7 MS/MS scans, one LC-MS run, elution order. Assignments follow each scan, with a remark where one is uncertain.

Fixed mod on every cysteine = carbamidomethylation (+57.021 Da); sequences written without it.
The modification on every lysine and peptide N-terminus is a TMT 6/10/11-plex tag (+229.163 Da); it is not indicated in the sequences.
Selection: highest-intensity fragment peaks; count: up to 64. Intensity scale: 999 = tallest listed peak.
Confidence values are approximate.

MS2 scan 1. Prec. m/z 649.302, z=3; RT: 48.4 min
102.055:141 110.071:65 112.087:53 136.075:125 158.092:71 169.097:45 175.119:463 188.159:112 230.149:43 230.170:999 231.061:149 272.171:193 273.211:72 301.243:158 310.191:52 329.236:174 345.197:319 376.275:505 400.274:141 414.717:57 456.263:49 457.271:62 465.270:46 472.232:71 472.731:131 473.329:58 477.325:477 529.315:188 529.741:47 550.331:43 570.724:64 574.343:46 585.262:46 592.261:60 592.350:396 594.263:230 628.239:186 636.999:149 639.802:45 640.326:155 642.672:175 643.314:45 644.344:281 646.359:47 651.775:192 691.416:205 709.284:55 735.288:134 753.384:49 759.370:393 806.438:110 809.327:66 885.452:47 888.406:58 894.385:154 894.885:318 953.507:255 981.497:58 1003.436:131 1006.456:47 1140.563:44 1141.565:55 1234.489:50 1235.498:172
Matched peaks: 230.170 is intact tag; 376.275 is y(1); 477.325 is y(2); 592.350 is y(3); 759.370 is b(5); 644.344 is b(4); 594.263 is y(8)++; 691.416 is y(4); 651.775 is y(9)++; 529.315 is b(3); 329.236 is b(1); 301.243 is a(1); 231.061 is int. DD; 102.055 is imm. E; 400.274 is b(2); 1003.436 is b(7); 806.438 is y(5); 472.232 is y(6)++; 809.327 is y(12)++; 888.406 is b(6); 709.284 is y(10)++; 529.741 is y(7)++; 574.343 is y(3)-H2O; 585.262 is y(8)-H2O++
Proposed sequence: VAEDDEDDDVDTK, carrying a sodium ion in place of a proton (+21.982 Da) at an undetermined site
ID confidence: 0.90
Observed mass: 1944.884 Da

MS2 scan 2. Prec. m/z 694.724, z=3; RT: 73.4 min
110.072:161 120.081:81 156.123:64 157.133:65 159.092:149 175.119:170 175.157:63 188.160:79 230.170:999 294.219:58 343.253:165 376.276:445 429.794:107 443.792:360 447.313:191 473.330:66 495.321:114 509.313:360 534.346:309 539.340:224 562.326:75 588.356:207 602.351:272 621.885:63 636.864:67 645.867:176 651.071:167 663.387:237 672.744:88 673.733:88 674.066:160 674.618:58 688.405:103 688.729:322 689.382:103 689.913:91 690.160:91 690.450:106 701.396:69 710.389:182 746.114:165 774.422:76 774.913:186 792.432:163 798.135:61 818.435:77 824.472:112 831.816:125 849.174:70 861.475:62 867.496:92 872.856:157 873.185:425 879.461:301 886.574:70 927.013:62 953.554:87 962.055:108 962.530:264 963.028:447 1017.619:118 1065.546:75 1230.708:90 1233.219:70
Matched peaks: 230.170 is intact tag; 376.276 is y(1); 443.792 is b(4)++; 509.313 is b(5)++; 688.729 is p-H2O+++; 534.346 is y(3); 879.461 is y(6); 602.351 is b(6)++; 663.387 is y(4); 447.313 is y(2); 774.913 is b(9)++; 710.389 is b(8)++; 645.867 is b(7)++; 792.432 is y(5); 159.092 is imm. W; 1017.619 is b(5); 818.435 is b(10)++; 774.422 is y(5)-H2O; 1065.546 is y(7); 886.574 is b(4); 636.864 is b(7)-H2O++; 294.219 is b(1)++
Proposed sequence: KLGEMWSEQ[Deamidated]SAK
ID confidence: 0.99
Intensity explained: 50%
Protein: High mobility group protein B2 (Hmgb2, P30681)
Observed mass: 2081.150 Da

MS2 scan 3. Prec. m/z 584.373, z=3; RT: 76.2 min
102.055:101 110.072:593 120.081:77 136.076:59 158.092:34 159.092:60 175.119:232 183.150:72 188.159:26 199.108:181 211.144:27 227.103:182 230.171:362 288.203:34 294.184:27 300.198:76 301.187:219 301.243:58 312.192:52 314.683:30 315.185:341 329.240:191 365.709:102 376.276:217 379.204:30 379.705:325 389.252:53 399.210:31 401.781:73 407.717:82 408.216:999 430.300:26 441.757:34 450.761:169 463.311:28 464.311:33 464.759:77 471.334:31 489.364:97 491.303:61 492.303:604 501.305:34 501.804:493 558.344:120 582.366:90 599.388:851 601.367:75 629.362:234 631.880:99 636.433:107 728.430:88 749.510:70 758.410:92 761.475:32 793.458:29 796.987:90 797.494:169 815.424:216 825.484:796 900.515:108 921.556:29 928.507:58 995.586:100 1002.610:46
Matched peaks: 501.804 is b(6)++; 230.171 is intact tag; 376.276 is y(1); 558.344 is b(7)++; 636.433 is y(3); 631.880 is b(8)++; 489.364 is y(2); 120.081 is imm. F; 749.510 is y(4); 1002.610 is b(6); 921.556 is y(6)
Proposed sequence: KSGVGN[Deamidated]IFIK
ID confidence: 0.55
Lower-ranked matches: anything else (0.45)
Observed mass: 1750.097 Da

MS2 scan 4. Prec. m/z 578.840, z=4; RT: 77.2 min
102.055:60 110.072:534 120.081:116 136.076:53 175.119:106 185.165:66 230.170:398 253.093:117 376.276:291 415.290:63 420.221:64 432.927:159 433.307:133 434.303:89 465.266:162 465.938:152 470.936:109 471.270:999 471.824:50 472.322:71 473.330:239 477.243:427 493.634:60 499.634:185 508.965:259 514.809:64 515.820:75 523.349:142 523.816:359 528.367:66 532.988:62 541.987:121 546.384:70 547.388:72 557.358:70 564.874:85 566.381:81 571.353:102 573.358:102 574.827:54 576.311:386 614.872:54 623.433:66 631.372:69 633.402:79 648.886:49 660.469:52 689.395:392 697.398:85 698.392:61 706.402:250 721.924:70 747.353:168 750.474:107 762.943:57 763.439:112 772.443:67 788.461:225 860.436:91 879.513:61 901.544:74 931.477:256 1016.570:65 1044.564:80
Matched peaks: 471.270 is b(8)+++; 110.072 is imm. H; 477.243 is y(5); 230.170 is intact tag; 689.395 is y(7); 576.311 is y(6); 508.965 is b(9)+++; 706.402 is b(8)++; 788.461 is y(8); 432.927 is b(7)+++; 541.987 is b(10)+++; 175.119 is y(1); 573.358 is int. KSQ; 697.398 is b(8)-H2O++; 515.820 is b(5)++; 901.544 is y(9); 1016.570 is y(10); 420.221 is y(4); 762.943 is b(9)++; 648.886 is b(7)++
Proposed sequence: LDKSQIH[Oxidation]DIVLVGGSTR
ID confidence: 0.60
Lower-ranked matches: anything else (0.40)
Observed mass: 2311.331 Da

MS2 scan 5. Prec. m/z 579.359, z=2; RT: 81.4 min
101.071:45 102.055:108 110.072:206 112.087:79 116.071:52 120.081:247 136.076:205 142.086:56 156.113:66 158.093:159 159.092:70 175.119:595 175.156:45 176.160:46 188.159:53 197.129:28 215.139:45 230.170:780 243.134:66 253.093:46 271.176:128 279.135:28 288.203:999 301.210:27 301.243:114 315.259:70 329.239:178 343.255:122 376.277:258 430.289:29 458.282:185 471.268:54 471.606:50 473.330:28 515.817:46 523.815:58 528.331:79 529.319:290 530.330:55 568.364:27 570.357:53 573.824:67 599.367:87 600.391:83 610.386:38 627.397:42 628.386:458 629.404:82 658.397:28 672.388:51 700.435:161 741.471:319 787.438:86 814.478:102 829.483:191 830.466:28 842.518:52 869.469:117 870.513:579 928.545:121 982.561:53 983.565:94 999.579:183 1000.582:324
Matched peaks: 288.203 is y(2); 230.170 is intact tag; 175.119 is y(1); 870.513 is b(6); 628.386 is b(4); 741.471 is b(5); 529.319 is b(3); 829.483 is y(7); 458.282 is b(2); 329.239 is b(1); 700.435 is y(6); 158.093 is y(1)-NH3; 271.176 is y(2)-NH3; 301.243 is a(1); 102.055 is imm. E; 600.391 is a(4); 629.404 is y(5); 112.087 is imm. R-NH3; 243.134 is int. LE; 530.330 is y(4); 570.357 is p-H2O++; 842.518 is a(6); 215.139 is int. LE-CO; 430.289 is a(2)
Proposed sequence: VEAVLELR
ID confidence: 0.99
Intensity explained: 63%
Protein: Core histone macro-H2A.1 (Macroh2a1, Q9QZQ8)
Observed mass: 1156.703 Da

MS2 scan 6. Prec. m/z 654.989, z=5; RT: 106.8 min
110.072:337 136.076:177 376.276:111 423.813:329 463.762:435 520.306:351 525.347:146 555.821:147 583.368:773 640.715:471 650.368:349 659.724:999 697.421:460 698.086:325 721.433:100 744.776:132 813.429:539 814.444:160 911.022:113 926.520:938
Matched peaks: 659.724 is y(13)+++; 926.520 is b(6); 583.368 is y(10)+++; 813.429 is b(5); 640.715 is y(12)+++; 697.421 is y(14)+++; 650.368 is b(4); 423.813 is y(3)++; 136.076 is imm. Y; 525.347 is y(8)+++; 744.776 is y(16)+++; 376.276 is y(1)
Proposed sequence: YVASYLLAALGGN[Deamidated]SSPSAKDIKK
ID confidence: 0.75
Lower-ranked matches: YVASYLLAALGGNSSPSAKDIKK selected as M+1 (0.10); anything else (0.15)
The 1 Da shift has two readings: isotope or deamidation.
Observed mass: 3269.909 Da

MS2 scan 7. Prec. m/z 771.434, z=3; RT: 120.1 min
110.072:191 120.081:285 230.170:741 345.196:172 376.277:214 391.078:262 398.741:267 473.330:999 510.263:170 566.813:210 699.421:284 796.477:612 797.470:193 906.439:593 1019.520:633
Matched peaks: 473.330 is y(2); 230.170 is intact tag; 1019.520 is b(7); 796.477 is y(5); 906.439 is b(6); 120.081 is imm. F; 699.421 is y(4); 398.741 is y(5)++; 376.277 is y(1); 345.196 is b(1)
Proposed sequence: N[Deamidated]VFDEAILAALEPPEPK
ID confidence: 0.90
Intensity explained: 82%
Protein: Cell division control protein 42 homolog (Cdc42, P60766)
Observed mass: 2311.280 Da

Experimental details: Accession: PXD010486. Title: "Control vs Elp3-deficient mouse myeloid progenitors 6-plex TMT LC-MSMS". The sample comes from Mus musculus. The study asks how loss of the tRNA-modifying Elongator subunit Elp3 changes the proteome of mouse bone marrow myeloid progenitors. Three pooled control (Elp3fl/fl) and three Elp3-deficient (Elp3fl/fl vav-iCre) samples were labelled with TMT 6-plex, combined and analysed together. Conditions of this sample: material: bone marrow myeloid progenitor cells (Lineage- Sca1- Kit+); genotypes mixed: control (Elp3 floxed) and Elp3-deficient (Elp3 floxed vav-iCre), 3 each. Protein digestion was performed with trypsin. Which instrument? Q Exactive.